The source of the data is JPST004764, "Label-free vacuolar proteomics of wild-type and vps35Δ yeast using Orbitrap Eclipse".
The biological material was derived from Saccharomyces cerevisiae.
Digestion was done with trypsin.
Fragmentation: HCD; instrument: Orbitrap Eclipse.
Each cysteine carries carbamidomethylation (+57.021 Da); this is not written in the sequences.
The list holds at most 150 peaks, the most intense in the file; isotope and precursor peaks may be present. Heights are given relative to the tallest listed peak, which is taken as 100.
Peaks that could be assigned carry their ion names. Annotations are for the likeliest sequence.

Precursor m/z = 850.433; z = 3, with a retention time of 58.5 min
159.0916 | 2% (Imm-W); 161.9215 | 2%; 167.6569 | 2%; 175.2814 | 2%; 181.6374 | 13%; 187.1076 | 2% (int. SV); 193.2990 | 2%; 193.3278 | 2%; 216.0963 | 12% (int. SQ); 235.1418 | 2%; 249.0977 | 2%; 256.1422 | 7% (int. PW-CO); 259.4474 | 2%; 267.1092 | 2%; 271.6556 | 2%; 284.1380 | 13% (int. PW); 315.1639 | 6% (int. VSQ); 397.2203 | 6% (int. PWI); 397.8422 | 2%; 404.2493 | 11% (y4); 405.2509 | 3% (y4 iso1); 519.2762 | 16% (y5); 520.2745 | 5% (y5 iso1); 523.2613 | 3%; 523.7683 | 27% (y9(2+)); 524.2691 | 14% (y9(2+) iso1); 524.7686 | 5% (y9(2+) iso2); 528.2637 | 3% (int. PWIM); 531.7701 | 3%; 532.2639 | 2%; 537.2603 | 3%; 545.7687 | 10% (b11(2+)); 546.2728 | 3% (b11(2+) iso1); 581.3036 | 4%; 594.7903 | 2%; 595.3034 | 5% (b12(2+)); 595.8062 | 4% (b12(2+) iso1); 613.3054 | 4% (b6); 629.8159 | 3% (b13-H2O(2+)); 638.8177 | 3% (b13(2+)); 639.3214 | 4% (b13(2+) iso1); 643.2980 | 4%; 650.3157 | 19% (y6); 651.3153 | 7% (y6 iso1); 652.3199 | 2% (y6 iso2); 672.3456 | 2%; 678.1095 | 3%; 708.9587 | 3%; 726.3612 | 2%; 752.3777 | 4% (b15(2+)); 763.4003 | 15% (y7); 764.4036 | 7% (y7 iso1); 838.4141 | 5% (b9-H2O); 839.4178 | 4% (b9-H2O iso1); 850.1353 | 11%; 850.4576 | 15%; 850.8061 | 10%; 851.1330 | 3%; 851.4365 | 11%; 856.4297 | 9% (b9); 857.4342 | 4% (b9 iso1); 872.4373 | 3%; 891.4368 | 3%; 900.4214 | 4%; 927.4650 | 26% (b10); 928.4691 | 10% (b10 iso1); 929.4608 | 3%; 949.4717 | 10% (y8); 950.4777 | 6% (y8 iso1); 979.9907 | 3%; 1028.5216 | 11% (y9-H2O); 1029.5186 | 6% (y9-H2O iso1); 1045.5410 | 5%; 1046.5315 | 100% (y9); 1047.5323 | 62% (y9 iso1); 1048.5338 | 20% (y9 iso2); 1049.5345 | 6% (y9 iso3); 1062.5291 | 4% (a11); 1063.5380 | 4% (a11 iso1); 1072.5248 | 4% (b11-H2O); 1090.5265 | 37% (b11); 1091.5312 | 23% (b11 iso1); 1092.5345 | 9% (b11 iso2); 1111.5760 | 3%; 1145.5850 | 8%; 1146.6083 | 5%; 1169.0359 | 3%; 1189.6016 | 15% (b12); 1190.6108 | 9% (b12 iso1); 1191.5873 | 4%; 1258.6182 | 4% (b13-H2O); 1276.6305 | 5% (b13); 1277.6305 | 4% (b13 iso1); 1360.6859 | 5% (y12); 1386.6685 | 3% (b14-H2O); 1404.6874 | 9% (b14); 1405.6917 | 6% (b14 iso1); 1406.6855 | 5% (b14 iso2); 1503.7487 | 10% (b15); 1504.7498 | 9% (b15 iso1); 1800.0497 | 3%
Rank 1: GFATVHGSVAYVSQVPWIMN[Deamidated]GTVK, almost certain
Modifications: deamidation on N20; Molecular formula: C117H177N29O33S; Bond coverage: 13 of 23; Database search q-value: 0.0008; Source protein: Metal resistance protein YCF1 (YCF1, P39109); Taxon: Saccharomyces cerevisiae; Precursor neutral mass: 2548.277 Da